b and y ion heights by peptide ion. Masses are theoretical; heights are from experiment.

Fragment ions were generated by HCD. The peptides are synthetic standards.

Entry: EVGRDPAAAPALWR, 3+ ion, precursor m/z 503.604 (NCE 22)
175.119	1	y1
229.118	2	b2
237.645	1	y3++
321.690	100	y5++
327.664	1	b6++
357.208	13	y6++
361.198	3	y2
363.182	4	b7++
392.727	1	y7++
398.701	15	b8++
434.220	15	b9++
442.241	1	b4
474.282	6	y3
476.772	1	y9++
482.746	1	b10++
518.265	1	b11++
545.319	9	y4
557.268	1	b5
574.807	1	b12++
612.336	1	y11++
640.847	16	y12++
642.372	89	y5
654.321	1	b6
690.381	1	y13++
713.409	9	y6
725.358	4	b7
784.446	9	y7
796.395	12	b8
855.484	1	y8
867.432	19	b9
952.536	1	y9

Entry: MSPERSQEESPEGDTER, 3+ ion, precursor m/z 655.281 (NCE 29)
175.119	11	y1
219.080	17	b2
402.180	38	y7++
405.209	8	y3
445.696	12	y8++
577.258	21	y5
706.300	9	y6
803.353	45	y7
873.382	100	y15++
890.385	18	y8
916.898	33	y16++
1074.452	9	b9
1161.484	16	b10
1387.579	12	b12

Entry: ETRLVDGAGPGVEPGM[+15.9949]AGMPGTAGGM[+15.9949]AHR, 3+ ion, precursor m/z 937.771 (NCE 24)
175.119	9	y1
312.178	5	y2
485.730	76	y10++
527.270	7	b11++
576.804	5	b12++
579.761	6	y12++
587.272	4	y5
599.351	6	b5
641.325	13	b13++
644.293	10	y6
714.378	16	b6
715.330	6	y7
718.362	6	b15++
765.834	74	y16++
791.880	5	b16++
827.399	5	b17++
830.355	10	y17++
842.437	18	b8
855.909	22	b18++
873.400	9	y9
899.458	14	b9
921.430	22	b19++
970.452	100	y10
985.438	6	y21++
1049.467	9	y23++
1053.532	6	b11
1152.601	20	b12
1158.514	12	y12
1229.551	6	y13
1281.643	56	b13
1530.661	12	y16
1841.852	9	b19

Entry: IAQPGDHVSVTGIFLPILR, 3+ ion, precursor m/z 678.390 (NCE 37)
175.119	23	y1
185.128	25	b2
249.674	13	y4++
288.203	6	y2
306.216	2	y5++
313.187	12	b3
401.287	6	y3
453.227	1	b9++
498.340	100	y4
611.424	33	y5
719.347	6	b7
758.492	72	y6
812.464	1	y15++
818.416	4	b8
860.991	15	y16++
871.576	8	y7
905.448	5	b9
928.598	33	y8
1004.516	3	b10
1029.646	33	y9
1128.714	12	y10
1162.585	11	b12
1215.746	52	y11
1275.669	4	b13
1314.814	13	y12
1422.738	2	b14
1451.873	3	y13
1623.922	1	y15

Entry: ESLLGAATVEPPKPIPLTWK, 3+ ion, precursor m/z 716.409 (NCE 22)
147.113	2	y1
217.082	11	b2
330.166	35	b3
333.192	2	y2
434.240	1	y3
443.250	16	b4
500.271	2	b5
571.309	3	b6
588.861	14	y10++
642.346	2	b7
644.377	7	y5
653.382	4	y11++
702.916	6	y12++
743.393	1	b8
753.440	15	y13++
788.958	30	y14++
824.477	18	y15++
842.462	1	b9
852.988	100	y16++
909.530	21	y17++
966.072	4	y18++
1176.714	3	y10
1305.757	1	y11

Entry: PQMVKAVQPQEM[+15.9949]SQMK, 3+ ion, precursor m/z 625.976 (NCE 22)
147.113	3	y1
226.119	40	b2
278.153	3	y2
357.159	5	b3
377.718	3	b7++
441.747	47	b8++
456.228	9	b4
490.273	5	b9++
497.720	81	y8++
554.303	11	b10++
561.750	8	y9++
611.284	4	y10++
618.824	9	b11++
640.279	4	y5
754.428	9	b7
760.384	15	y13++
769.322	16	y6
799.887	3	b14++
825.904	100	y14++
865.407	4	b15++
882.487	41	b8
889.934	20	y15++
897.380	4	y7
994.433	74	y8